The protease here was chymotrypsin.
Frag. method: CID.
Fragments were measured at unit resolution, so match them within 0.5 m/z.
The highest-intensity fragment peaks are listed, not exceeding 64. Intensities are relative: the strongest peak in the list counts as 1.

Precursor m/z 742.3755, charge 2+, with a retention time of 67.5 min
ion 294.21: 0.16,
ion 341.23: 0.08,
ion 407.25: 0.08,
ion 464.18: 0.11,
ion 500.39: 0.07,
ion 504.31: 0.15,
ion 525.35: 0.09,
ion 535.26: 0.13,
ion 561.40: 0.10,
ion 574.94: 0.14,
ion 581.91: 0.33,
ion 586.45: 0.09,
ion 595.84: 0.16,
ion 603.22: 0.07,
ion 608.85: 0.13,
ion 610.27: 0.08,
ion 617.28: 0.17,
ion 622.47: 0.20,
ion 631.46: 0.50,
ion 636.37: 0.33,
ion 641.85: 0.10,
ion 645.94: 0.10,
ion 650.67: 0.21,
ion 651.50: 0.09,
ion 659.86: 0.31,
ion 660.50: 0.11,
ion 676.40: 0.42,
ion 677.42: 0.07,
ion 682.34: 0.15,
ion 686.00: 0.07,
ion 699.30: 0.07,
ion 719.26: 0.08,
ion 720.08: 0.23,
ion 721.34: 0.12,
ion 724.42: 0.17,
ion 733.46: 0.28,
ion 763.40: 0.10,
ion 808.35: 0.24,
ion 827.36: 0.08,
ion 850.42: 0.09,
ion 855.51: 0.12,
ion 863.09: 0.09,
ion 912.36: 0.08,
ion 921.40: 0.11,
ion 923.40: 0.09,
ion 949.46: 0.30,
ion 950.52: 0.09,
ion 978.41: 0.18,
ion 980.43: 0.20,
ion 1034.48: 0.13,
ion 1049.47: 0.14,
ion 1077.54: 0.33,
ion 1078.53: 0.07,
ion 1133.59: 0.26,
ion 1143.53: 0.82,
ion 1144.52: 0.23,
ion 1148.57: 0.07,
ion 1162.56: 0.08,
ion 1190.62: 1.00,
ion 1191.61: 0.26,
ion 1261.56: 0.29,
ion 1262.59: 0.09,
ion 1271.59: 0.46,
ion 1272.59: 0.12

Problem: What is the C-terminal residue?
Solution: It is phenylalanine (F).

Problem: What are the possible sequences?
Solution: {"LVKYGDSGEQIAGF": "high"}

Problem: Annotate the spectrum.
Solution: 294.21 is y3; 407.25 is y4; 535.26 is y5; 721.34 is y7; 808.35 is y8; 923.40 is y9; 980.43 is y10; 1143.53 is y11; 1271.59 is y12; 636.37 is y12^2; 686.00 is y13^2; 341.23 is b3; 504.31 is b4; 561.40 is b5; 676.40 is b6; 763.40 is b7; 949.46 is b9; 1077.54 is b10; 1190.62 is b11; 595.84 is b11^2; 1261.56 is b12; 631.46 is b12^2; 659.86 is b13^2; 1162.56 is a11; 733.46 is precursor-H2O^2; 677.42 is b6 isotope; 950.52 is b9 isotope; 1078.53 is b10 isotope; 1144.52 is y11 isotope; 1191.61 is b11 isotope; 1262.59 is b12 isotope; 1272.59 is y12 isotope

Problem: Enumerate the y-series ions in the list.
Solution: y3, y4, y5, y7, y8, y9, y10, y11, y12 and y13.

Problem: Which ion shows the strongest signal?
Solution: m/z 1190.62 is identified as b11, representing the first 11 residues (LVKYGDSGEQI), charge 1+.